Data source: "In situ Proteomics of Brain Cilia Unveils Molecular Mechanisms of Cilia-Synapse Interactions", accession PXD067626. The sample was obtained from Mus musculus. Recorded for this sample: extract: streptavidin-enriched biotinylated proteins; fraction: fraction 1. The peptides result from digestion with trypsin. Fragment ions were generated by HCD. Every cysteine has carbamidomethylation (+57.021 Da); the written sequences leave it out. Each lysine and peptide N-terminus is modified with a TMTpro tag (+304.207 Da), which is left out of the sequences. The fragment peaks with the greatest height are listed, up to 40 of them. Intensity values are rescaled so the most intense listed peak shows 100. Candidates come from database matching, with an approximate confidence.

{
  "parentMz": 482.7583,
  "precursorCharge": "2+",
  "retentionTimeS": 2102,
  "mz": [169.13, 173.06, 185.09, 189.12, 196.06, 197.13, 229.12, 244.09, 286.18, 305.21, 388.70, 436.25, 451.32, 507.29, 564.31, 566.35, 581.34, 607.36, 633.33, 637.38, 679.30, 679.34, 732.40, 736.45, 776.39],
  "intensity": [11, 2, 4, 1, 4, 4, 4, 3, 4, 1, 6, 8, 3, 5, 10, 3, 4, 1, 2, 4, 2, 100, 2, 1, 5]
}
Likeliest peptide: MAGDPVA (secure)
Modifications: only the fixed ones | Molecular formula: C35[13C]7H70N8[15N]2O13S | Precursor error: +0.0 ppm | Intensity explained: 79% | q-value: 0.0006 | Neutral mass: 963.502 Da
Matched peaks: 189.12: y2; 286.18: y3; 436.25: b1; 507.29: b2; 564.31: b3; 679.34: b4; 776.39: b5; 169.13: int(PV-CO); 173.06: int(GD); 197.13: int(PV); 244.09: int(AGD); 305.21: cleaved tag